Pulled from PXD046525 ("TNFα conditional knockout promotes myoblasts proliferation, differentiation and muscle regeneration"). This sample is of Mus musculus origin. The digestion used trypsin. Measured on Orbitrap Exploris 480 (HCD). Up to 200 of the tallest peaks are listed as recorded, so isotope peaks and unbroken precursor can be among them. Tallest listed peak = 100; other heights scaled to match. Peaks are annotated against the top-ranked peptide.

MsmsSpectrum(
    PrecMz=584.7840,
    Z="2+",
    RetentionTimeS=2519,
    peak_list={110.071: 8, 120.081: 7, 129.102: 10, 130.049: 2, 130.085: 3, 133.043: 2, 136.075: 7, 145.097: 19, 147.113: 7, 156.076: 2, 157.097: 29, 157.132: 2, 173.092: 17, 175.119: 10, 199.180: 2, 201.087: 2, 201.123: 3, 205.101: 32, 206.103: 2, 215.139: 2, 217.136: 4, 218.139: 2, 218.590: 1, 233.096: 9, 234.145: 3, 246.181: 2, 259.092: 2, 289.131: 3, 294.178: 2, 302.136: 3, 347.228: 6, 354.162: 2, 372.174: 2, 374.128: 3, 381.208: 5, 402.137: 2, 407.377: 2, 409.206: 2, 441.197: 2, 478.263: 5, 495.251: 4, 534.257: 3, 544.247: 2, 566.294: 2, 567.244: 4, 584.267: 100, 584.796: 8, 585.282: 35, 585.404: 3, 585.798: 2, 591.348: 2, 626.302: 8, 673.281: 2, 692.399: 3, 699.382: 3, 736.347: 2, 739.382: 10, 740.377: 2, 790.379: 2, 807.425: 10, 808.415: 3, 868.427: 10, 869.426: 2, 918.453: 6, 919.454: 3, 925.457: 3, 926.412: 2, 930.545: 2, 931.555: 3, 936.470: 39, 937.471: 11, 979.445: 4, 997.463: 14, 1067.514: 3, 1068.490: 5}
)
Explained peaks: y1 +K 147.113; y2 +V 246.181; y3 +T 347.228; y4 +M 478.263; y5 +L 591.348; y6 +T 692.399; y7 +D 807.425; y8 +E 936.470; y9 +M 1067.514; y9++ 534.257; b2 +TM 233.096; y1-H2O 129.102; y1-NH3 130.085; y8-H2O 918.453; b6-H2O 673.281; a2 205.101; a2 iso1 206.103; y8-H2O iso1 919.454; y8 iso1 937.471
Ranked matches:
- TMEDTLMTVK (99%)
Modified residues: none | Calculated mass: 1167.5515 Da | Precursor error: +1.6 ppm | Share of listed intensity explained: 29% | Measured neutral mass: 1167.553 Da